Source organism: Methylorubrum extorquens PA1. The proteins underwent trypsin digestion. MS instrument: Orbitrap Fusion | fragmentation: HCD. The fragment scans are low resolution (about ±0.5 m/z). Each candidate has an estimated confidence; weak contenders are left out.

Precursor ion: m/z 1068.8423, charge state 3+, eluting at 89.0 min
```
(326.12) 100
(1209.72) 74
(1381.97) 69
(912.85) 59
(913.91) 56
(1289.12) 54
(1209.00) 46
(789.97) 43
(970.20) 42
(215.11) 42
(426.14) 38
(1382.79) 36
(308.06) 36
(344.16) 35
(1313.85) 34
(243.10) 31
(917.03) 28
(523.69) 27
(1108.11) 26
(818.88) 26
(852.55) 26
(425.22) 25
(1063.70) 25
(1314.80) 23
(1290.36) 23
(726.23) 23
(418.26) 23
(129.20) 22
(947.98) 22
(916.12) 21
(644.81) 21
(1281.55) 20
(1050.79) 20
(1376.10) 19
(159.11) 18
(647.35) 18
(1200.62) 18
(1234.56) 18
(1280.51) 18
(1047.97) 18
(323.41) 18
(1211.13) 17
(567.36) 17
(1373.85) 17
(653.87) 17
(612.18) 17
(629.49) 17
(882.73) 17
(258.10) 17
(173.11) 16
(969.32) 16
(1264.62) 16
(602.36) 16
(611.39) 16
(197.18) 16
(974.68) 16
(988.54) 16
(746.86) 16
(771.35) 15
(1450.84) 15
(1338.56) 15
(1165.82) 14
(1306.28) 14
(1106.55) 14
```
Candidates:
1) EITVWC[Carbamidomethyl]SNDYLGMGQHPEVVAALTDTAAR [secure, 99%]
PTMs: carbamidomethylation on C6 | Elemental formula: C138H214N38O46S2 | Calculated monoisotopic mass: 3203.5016 Da | Share of listed intensity explained: 36% | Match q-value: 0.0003 | Precursor neutral mass: 3203.505 Da | Order not fixed by the main ion series: E1-I2, S7-N8, D9-Y10, G12-M13, P17-D25, T26-R29
Peak annotations:
159.11,Imm-W
215.11,a2
243.10,b2
344.16,b3
418.26,y4
611.39,b5-H2O
629.49,b5
726.23,y14 2+
771.35,b6-H2O or y22-H2O 3+
789.97,y15 2+
818.88,y16 2+
912.85,y18 2+
969.32,y19 2+
988.54,y10 or y27 3+
1050.79,y20 2+ or b18-H2O 2+
1108.11,y21 2+
1209.00,y23 2+
1313.85,y13
1314.80,y13 M+1
1381.97,y25 2+
1450.84,y14